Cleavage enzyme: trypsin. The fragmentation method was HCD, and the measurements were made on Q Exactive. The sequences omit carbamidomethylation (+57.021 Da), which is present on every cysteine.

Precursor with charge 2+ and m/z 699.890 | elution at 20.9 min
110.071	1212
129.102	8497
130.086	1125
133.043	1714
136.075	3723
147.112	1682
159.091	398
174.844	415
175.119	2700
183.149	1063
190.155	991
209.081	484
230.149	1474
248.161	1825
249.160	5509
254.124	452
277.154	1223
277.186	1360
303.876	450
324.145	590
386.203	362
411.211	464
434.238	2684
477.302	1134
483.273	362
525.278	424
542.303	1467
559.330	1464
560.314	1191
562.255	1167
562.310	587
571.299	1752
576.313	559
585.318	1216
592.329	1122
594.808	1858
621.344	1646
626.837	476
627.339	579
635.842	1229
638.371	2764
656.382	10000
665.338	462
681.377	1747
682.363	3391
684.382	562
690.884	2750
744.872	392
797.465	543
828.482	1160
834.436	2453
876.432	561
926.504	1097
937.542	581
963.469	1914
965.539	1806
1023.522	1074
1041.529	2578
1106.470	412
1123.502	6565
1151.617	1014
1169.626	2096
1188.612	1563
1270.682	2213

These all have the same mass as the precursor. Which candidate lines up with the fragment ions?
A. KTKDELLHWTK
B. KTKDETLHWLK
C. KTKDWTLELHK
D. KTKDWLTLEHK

Answer: A

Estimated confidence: 0.99
Matched peaks: imm H (110.071); y1-18 (129.102); y1-17 (130.086); y1 (147.112); imm W (159.091); b2 (230.149); y2 (248.161); y3 (434.238); b8(2+) (483.273); y4 (571.299); b9(2+) (576.313); y9(2+) (585.318); b10(2+) (626.837); b10(2+) 13C (627.339); y10(2+) (635.842); y5 (684.382); prec-18(2+) (690.884); y6 (797.465); b7 (828.482); y7 (926.504); a8 (937.542); b8 (965.539); y8-18 (1023.522); y8 (1041.529); b9 (1151.617); y9 (1169.626); y10 (1270.682)